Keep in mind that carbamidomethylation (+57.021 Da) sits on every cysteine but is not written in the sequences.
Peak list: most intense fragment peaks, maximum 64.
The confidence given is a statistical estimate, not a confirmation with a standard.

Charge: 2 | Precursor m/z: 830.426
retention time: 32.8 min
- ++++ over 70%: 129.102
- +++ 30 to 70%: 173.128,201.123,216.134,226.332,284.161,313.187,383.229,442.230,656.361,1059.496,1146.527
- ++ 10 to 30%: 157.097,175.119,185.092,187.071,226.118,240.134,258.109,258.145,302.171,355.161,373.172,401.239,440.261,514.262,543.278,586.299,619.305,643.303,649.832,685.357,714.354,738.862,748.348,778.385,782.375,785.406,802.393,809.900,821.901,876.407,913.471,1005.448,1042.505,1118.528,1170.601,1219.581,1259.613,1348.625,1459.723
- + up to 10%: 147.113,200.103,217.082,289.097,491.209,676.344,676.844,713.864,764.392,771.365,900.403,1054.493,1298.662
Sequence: TVTVISPEDEQKGEK
ID confidence: 0.90
Not ruled out: none
Modifications: none | Chemical formula: C70H118N18O28 | Monoisotopic mass: 1658.8363 Da | Intensity explained: 35% | Cleavages seen: 6 of 14 | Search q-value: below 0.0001 | From protein: SBF1/SBF2 domain-containing protein (6430548M08Rikl, A6IZL7) | Protein positions: 270-284 | Organism: Rattus norvegicus | Precursor neutral mass: 1658.837 Da | Residues whose order the peaks leave open: T1-V2, P7-E14
Fragment assignments: 129.102 = y1-H2O+ | 147.113 = y1+ | 173.128 = a2+ | 201.123 = b2+ | 258.145 = y2-H2O+ | 284.161 = b3-H2O+ | 302.171 = b3+ | 383.229 = b4-H2O+ | 401.239 = b4+ | 1059.496 = y9+ | 1146.527 = y10+ | 1259.613 = y11+ | 1459.723 = y13+

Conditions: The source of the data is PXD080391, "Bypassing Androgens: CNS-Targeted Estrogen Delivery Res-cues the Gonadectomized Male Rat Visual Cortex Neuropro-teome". The specimen is from Rattus norvegicus. Sample conditions: strain: Brown Norway; material: visual cortex; treatment: orchiectomy. Peptides were generated by digestion with trypsin. The data come from Orbitrap Exploris 480.